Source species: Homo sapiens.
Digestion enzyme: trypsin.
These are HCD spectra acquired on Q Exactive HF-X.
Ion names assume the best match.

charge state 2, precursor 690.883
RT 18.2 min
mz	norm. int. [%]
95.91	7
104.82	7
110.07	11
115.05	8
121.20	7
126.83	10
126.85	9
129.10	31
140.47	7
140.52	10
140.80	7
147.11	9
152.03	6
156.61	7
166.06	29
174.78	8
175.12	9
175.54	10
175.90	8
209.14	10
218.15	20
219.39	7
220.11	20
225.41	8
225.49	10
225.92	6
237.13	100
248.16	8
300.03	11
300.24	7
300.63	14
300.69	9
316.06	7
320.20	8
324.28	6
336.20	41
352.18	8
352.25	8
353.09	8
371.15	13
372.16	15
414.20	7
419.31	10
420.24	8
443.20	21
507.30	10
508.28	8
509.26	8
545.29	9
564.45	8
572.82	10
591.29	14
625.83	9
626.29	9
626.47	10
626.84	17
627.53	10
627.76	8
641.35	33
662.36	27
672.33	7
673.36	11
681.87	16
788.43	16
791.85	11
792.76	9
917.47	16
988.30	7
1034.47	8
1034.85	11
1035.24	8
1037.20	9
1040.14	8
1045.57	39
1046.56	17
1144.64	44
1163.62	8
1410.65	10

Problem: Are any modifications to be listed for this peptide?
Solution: No, nothing to report.

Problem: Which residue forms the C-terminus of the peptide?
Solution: Lysine (K).

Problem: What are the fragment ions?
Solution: b2 = 237.13, y10 = 1144.64, b3 = 336.20, y11(2+) = 641.35, y1-H2O = 129.10, y2 = 218.15, y7 = 788.43, y8 = 917.47, precursor-H2O(2+) = 681.87, imm(H) = 110.07, a2 = 209.14, y10(2+) = 572.82, y1 = 147.11, b10 = 1163.62

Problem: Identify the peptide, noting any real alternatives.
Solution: VHVKEGERLDAK
How sure: 0.99

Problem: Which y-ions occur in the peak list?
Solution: y1, y2, y7, y8, y10 and y11.